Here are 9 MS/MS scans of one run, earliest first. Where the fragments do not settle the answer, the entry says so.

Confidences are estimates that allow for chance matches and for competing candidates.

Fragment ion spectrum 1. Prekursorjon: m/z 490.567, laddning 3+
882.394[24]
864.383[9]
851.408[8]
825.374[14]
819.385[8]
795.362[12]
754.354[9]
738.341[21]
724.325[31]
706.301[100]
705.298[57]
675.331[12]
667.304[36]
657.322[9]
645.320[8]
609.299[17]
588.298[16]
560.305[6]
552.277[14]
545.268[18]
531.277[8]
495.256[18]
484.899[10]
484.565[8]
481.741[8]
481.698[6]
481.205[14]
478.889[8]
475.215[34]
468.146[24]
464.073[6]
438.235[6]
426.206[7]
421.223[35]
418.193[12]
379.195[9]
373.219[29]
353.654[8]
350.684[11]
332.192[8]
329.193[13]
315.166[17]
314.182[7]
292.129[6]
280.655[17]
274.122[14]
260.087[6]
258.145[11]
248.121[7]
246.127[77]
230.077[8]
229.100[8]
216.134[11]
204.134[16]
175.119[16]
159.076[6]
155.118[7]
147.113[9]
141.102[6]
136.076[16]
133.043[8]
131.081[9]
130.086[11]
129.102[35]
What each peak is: nothing assigned
Candidates, best first: unidentified

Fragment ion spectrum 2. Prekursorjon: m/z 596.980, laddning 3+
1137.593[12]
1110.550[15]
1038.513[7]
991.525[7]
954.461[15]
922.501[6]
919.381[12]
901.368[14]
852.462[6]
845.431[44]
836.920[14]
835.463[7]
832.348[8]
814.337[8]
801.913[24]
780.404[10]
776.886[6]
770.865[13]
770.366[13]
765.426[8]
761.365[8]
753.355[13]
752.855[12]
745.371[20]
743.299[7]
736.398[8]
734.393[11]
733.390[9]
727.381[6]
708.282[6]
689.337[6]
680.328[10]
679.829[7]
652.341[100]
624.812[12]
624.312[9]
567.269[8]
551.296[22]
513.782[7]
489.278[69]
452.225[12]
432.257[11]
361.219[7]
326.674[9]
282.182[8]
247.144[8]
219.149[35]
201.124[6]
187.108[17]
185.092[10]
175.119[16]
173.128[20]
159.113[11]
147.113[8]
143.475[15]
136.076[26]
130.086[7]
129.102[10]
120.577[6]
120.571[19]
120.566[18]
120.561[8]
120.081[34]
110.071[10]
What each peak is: imm(H) at 110.071; imm(Y) at 136.076; a2 at 159.113; SL-CO internal at 173.128; y1 at 175.119; b2 at 187.108; SL internal at 201.124; b3-H2O at 282.182; y6(2+) at 326.674; y3 at 361.219; y4 at 432.257; y5 at 489.278; y11(2+) at 624.312; y11(2+)+i at 624.812; y6 at 652.341; y12-H2O(2+) at 679.829; y12-NH3(2+) at 680.328; y13(2+) at 745.371; y7 at 780.404; y14(2+) at 801.913; b7 at 835.463; y15-NH3(2+) at 836.920; y15(2+) at 845.431; b8 at 922.501; y9 at 954.461; b9-H2O at 991.525; y10 at 1110.550; b10 at 1137.593
Candidates, best first:
1. VSLLEHK(fo)SSQYGASVR | 0.90
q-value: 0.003

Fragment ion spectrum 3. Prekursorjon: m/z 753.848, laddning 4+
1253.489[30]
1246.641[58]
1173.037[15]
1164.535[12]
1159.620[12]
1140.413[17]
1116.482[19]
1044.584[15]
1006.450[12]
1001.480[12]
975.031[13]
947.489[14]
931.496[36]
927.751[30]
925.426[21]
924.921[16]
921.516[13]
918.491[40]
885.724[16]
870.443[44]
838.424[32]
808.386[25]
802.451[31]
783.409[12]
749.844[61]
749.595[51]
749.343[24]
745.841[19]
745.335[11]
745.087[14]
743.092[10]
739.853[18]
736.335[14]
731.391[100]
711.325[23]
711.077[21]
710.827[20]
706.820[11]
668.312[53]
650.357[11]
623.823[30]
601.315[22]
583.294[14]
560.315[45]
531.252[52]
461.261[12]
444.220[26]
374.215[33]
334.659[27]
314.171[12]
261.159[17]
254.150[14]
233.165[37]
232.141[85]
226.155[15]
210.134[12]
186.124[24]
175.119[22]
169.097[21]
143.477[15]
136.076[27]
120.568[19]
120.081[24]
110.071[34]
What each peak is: imm(H) at 110.071; imm(F) at 120.081; imm(Y) at 136.076; y1 at 175.119; y2 at 232.141; y6(2+) at 334.659; y4 at 444.220; y5 at 531.252; y6 at 668.312; y25(4+) at 710.827; y25(4+)+i at 711.077; y25(4+)+2i at 711.325; y13(2+) at 739.853; parent-H2O(4+) at 749.343; parent-NH3(4+) at 749.595; parent-NH3(4+)+i at 749.844; y14(2+) at 808.386; y8 at 838.424; y24(3+) at 885.724; b17(2+) at 924.921; y16(2+) at 925.426; b25(3+) at 927.751; y9 at 1001.480; b18(2+) at 1006.450; b20(2+) at 1116.482; y10 at 1164.535; b21(2+) at 1173.037
Candidates, best first:
1. ATK(cam)GSVC(cam)NSSNSFHSLNYYGIHSPDGR | 0.40
2. (cam)-ATKGSVC(cam)NSSNSFHSLNYYGIHSPDGR | 0.20
3. something else | 0.40

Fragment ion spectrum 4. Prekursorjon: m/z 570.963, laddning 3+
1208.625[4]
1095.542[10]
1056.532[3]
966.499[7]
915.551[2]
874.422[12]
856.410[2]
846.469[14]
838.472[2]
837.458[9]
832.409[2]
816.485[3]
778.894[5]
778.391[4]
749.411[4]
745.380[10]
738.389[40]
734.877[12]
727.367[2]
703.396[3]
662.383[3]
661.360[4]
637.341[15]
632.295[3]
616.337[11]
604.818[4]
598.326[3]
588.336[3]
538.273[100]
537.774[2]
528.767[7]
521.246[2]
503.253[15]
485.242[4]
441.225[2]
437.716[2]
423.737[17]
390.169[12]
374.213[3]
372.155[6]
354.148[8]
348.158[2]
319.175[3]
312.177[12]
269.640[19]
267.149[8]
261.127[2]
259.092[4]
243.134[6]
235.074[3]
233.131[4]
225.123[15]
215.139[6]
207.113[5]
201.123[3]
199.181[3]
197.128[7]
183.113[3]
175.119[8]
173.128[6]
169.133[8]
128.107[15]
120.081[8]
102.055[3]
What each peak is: imm(E) at 102.055; a1 at 128.107; VP-CO internal at 169.133; VT-CO internal at 173.128; y1 at 175.119; VT-H2O internal at 183.113; VP internal at 197.128; VT internal at 201.123; a2 at 215.139; b2-H2O at 225.123; SM(ox) internal at 235.074; b2 at 243.134; EE internal at 259.092; y4-NH3(2+) at 261.127; y4(2+) at 269.640; y2 at 312.177; y5(2+) at 319.175; SM(ox)I internal at 348.158; b3-H2O at 372.155; M(ox)II internal at 374.213; b3 at 390.169; y3 at 441.225; b4-H2O at 485.242; b4 at 503.253; y4-NH3 at 521.246; y4 at 538.273; b5-H2O at 598.326; y10(2+) at 604.818; b5 at 616.337; y5 at 637.341; y11(2+) at 661.360; b6-H2O at 727.367; y12(2+) at 734.877; y6 at 738.389; b6 at 745.380; y13(2+) at 778.391; y13(2+)+i at 778.894; y7 at 837.458; b7-H2O at 856.410; b7 at 874.422; y8 at 966.499; b9-H2O at 1056.532; y9 at 1095.542; y10 at 1208.625
Candidates, best first:
1. (ac)-LSM(ox)IIEEVTVPEHR | 0.85
2. something else | 0.15
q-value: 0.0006

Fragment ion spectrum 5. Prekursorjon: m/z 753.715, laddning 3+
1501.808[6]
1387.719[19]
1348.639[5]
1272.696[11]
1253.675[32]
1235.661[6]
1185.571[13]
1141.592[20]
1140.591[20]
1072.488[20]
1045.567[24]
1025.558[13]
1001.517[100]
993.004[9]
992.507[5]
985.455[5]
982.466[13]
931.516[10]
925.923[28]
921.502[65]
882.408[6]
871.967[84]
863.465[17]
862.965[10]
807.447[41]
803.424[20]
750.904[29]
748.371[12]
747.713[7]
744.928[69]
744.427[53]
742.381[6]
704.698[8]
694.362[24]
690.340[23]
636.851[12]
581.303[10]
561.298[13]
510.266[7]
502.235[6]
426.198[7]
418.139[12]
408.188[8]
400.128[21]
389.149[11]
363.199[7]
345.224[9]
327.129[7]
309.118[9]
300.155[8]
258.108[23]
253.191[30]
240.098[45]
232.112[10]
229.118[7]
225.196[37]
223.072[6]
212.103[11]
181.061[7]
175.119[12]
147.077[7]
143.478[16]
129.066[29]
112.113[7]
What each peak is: y1 at 175.119; VE internal at 229.118; b2-H2O at 240.098; b2 at 258.108; EGL internal at 300.155; y3 at 345.224; C(cam)VE internal at 389.149; b3-H2O at 400.128; b3 at 418.139; C(cam)VEL internal at 502.235; y5 at 561.298; y11(2+) at 636.851; y6 at 690.340; y12(2+) at 694.362; parent-H2O(3+) at 747.713; y13(2+) at 750.904; y7 at 803.424; y14(2+) at 807.447; y15-H2O(2+) at 862.965; y15-H2O(2+)+i at 863.465; y15(2+) at 871.967; y16(2+) at 921.502; y8 at 931.516; y17-H2O(2+) at 992.507; y17-NH3(2+) at 993.004; y17(2+) at 1001.517; y9 at 1045.567; y11 at 1272.696; y12 at 1387.719
Candidates, best first:
1. (ac)-SQC(cam)VELIDNINKIESEGLR | 0.80
2. something else | 0.20

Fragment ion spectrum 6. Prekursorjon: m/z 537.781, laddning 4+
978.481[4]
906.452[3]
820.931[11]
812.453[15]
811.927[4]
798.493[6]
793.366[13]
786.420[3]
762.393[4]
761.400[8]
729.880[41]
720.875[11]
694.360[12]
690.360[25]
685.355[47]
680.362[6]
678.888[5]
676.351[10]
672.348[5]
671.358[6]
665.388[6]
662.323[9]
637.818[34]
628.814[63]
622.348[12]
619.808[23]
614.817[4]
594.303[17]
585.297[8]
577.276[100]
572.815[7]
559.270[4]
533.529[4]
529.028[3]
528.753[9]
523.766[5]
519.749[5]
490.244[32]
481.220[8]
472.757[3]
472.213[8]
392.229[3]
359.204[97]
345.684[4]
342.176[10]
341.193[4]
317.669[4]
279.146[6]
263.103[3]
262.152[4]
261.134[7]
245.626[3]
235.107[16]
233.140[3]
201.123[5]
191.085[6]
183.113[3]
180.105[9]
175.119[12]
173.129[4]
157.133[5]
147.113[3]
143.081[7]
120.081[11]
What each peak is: LS-CO internal at 173.129; y1 at 175.119; y3(2+) at 180.105; LS-H2O internal at 183.113; LS internal at 201.123; y4(2+) at 245.626; b2-H2O at 261.134; y2 at 262.152; b2 at 279.146; y3-H2O at 341.193; y3-NH3 at 342.176; y6(2+) at 345.684; y3 at 359.204; b3 at 392.229; b8-H2O(2+) at 472.213; b8(2+) at 481.220; y4 at 490.244; b9-H2O(2+) at 528.753; parent-NH3(4+) at 533.529; y5-H2O at 559.270; y5 at 577.276; b10-H2O(2+) at 585.297; b10(2+) at 594.303; b11-H2O(2+) at 628.814; b11(2+) at 637.818; y6-H2O at 672.348; b12-H2O(2+) at 685.355; y6 at 690.360; b12(2+) at 694.360; b13-H2O(2+) at 720.875; b13(2+) at 729.880; y7 at 761.400; b14(2+) at 786.420; b15-H2O(2+) at 820.931
Candidates, best first:
1. (ac)-VHINGC(cam)HTLLSLALSMPSR | 0.90
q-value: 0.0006

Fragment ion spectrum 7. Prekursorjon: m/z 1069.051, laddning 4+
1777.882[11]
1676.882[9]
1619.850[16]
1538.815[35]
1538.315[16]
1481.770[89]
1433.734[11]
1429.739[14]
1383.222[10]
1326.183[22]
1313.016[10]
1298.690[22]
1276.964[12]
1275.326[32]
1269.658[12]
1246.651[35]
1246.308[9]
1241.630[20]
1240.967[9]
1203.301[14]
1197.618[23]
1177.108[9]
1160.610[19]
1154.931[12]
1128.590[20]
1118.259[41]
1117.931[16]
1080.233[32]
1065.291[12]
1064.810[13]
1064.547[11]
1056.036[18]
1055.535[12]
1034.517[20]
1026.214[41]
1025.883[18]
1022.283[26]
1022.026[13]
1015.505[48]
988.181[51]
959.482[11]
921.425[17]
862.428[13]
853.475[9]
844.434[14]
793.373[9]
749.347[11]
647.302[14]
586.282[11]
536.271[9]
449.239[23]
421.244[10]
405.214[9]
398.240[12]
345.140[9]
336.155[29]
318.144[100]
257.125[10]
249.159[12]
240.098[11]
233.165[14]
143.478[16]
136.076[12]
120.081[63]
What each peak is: imm(F) at 120.081; imm(Y) at 136.076; QQ internal at 257.125; b3-H2O at 318.144; b3 at 336.155; SEQ internal at 345.140; LLGN internal at 398.240; QLY internal at 405.214; a4 at 421.244; b4 at 449.239; b5 at 536.271; b6-H2O at 647.302; b7 at 793.373; y7 at 844.434; b8 at 921.425; y27(3+) at 988.181; y9 at 1015.505; y28(3+) at 1025.883; y28(3+)+i at 1026.214; b9 at 1034.517; y19(2+) at 1055.535; y19(2+)+i at 1056.036; parent-NH3(4+) at 1064.547; y29(3+) at 1080.233; y30(3+) at 1117.931; y30(3+)+i at 1118.259; y10 at 1128.590; y31(3+) at 1160.610; y32(3+) at 1203.301; y33(3+) at 1246.308; y33(3+)+i at 1246.651; y34(3+) at 1275.326; y12 at 1298.690; y35(3+) at 1313.016; y24(2+) at 1326.183; y13 at 1429.739; y27(2+) at 1481.770; y28(2+) at 1538.315; y28(2+)+i at 1538.815; y29(2+) at 1619.850; b33-H2O(2+) at 1777.882
Candidates, best first:
1. STFLSEQQLYLPTLGIENKPHVAFEMGLLGNSGMFFKK via the M+1 peak | 0.85
2. something else | 0.15
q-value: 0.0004

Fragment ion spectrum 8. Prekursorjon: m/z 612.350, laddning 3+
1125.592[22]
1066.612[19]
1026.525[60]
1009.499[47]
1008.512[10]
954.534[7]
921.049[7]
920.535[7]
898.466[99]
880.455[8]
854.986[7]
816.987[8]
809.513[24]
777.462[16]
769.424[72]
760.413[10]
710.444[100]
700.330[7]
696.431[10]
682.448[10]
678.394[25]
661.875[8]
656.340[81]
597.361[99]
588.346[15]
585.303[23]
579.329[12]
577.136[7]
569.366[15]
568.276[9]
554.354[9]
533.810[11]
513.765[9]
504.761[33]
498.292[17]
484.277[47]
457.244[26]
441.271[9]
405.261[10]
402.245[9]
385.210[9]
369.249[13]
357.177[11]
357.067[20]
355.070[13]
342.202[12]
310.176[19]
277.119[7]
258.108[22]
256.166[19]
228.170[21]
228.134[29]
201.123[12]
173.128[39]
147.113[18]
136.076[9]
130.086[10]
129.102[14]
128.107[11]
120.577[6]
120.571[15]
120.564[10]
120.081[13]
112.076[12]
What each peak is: imm(F) at 120.081; a1 at 129.102; y1-NH3 at 130.086; imm(Y) at 136.076; y1 at 147.113; VQ internal at 228.134; a2 at 228.170; b2 at 256.166; QE internal at 258.108; y2 at 310.176; IDL internal at 342.202; VQE internal at 357.177; b3 at 369.249; b7(2+) at 405.261; VIDL internal at 441.271; y3 at 457.244; b4 at 484.277; y8-H2O(2+) at 504.761; y8(2+) at 513.765; b9(2+) at 533.810; y4-NH3 at 568.276; a5 at 569.366; y4 at 585.303; b5 at 597.361; y5 at 656.340; a6 at 682.448; b6 at 710.444; y6 at 769.424; b7 at 809.513; y7-H2O at 880.455; y7 at 898.466; y8-H2O at 1008.512; y8-NH3 at 1009.499; y8 at 1026.525; b9 at 1066.612; y9 at 1125.592
Candidates, best first:
1. K(fo)VIDLIVQELAQFYK | 0.70
2. (fo)-KVIDLIVQELAQFYK | 0.15
3. something else | 0.15

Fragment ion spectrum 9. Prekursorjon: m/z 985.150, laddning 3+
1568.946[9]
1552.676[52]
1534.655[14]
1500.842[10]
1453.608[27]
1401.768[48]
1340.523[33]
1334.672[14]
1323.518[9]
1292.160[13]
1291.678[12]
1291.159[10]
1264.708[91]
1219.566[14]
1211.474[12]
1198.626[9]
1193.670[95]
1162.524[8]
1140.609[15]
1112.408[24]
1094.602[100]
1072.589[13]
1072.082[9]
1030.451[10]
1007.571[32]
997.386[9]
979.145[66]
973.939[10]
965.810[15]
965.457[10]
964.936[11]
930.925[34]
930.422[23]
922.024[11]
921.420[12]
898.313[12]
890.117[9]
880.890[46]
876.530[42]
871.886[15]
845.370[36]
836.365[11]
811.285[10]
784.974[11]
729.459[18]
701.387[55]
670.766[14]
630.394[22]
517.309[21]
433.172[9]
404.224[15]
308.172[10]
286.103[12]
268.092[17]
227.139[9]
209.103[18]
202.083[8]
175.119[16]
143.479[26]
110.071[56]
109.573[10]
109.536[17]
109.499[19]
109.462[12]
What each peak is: nothing assigned
Candidates, best first: none found

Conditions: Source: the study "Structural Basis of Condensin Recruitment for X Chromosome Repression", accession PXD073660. The biological source of the sample is Caenorhabditis elegans. The sample: treatment: BS3 cross-linking; dose: 0.5 mM BS3; extract: in-gel trypsin digest of cross-linked bands. Proteolytic enzyme: trypsin. The mass spectrometer used for acquisition was Orbitrap Ascend.